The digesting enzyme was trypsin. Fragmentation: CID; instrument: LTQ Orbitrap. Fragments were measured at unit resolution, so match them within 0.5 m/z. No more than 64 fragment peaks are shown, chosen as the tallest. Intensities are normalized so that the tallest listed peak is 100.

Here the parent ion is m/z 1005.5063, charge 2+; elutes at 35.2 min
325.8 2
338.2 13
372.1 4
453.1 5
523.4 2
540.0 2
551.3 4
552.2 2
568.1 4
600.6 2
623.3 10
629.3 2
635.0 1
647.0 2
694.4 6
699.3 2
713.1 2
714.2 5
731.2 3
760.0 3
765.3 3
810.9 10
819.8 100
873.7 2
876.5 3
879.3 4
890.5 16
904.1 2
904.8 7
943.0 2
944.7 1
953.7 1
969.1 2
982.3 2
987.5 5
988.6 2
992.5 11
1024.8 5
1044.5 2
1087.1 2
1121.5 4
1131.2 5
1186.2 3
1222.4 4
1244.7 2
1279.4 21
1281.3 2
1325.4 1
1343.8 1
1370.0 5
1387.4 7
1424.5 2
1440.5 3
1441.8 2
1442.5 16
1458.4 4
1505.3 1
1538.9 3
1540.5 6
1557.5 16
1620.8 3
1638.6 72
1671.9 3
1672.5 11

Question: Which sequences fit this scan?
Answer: SNGIPVYGTELNAAAVDYR (confidence 0.99)

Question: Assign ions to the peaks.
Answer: y2 = 338.2 | b4 = 372.1 | y3 = 453.1 | b6-17 = 551.3 | b6 = 568.1 | y5 = 623.3 | y6 = 694.4 | b7-17 = 714.2 | b7 = 731.2 | y7 = 765.3 | y15-18^2+ = 810.9 | y15^2+ = 819.8 | y16^2+ = 876.5 | y8 = 879.3 | y17^2+ = 904.8 | y9 = 992.5 | y10 = 1121.5 | y11 = 1222.4 | y12 = 1279.4 | b15-18 = 1440.5 | y13 = 1442.5 | b15 = 1458.4 | b16-17 = 1540.5 | b16 = 1557.5 | y15-18 = 1620.8 | y15 = 1638.6 | b17 = 1672.5

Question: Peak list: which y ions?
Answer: y2, y3, y5, y6, y7, y8, y9, y10, y11, y12, y13, y15, y16 and y17.